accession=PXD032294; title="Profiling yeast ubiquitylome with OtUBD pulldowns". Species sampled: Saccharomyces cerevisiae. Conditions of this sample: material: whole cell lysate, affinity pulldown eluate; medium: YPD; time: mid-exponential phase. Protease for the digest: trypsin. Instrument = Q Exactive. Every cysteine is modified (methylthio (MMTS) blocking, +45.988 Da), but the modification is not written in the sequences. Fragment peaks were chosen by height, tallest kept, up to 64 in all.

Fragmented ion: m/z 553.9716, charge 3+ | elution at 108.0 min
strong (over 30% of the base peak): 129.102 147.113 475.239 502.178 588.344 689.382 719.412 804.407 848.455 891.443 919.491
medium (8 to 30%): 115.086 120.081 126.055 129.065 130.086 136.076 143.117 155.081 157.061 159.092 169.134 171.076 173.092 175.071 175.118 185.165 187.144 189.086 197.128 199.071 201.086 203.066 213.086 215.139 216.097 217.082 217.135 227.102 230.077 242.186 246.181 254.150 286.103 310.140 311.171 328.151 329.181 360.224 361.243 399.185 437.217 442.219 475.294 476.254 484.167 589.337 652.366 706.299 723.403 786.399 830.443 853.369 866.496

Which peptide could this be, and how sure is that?
IKTPETAAEMINTIK 0.99

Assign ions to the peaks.
y1-H2O+ 129.10
y1-NH3+ 130.09
y1+ 147.11
b2+ 242.19
internal TPE-H2O 310.14
internal INT-H2O 311.17
internal TPE 328.15
internal INT 329.18
y3+ 361.24
internal PETA 399.19
b6-H2O+ 652.37
y6+ 719.41
b7-H2O+ 723.40
y7-H2O+ 830.44
y7+ 848.46
y8+ 919.49